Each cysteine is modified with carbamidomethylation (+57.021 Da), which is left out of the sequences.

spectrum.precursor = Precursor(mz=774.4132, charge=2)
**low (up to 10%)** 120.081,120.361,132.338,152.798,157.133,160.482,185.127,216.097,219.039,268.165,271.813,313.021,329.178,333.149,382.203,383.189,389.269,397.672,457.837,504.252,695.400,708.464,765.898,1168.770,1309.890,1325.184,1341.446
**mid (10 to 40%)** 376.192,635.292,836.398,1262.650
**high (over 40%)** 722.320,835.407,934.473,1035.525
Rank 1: ALTNLTVLSMQSNR
Certainty: 0.99
Mods: none
Calculated monoisotopic mass: 1546.8137 Da
Cleavages seen: 9 of 13
Protein match: Protein phosphatase 1 regulatory subunit 7 (PPP1R7, Q15435)
Order not shown by the fragments: A1-L2, N4-L5, S12-R14
Ions assigned: 835.407 = y7 | 1035.525 = y9 | 722.320 = y6 | 934.473 = y8 | 376.192 = y3 | 635.292 = y5 | 1262.650 = y11 | 695.400 = b7-H2O | 765.898 = prec-NH3²⁺ | 216.097 = int TN | 157.133 = a2 | 185.127 = b2 | 504.252 = y4 | 382.203 = b4-H2O | 383.189 = b4-NH3 | 268.165 = b3-H2O

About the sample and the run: The sample analysed here came from Homo sapiens. Fragmentation type: HCD.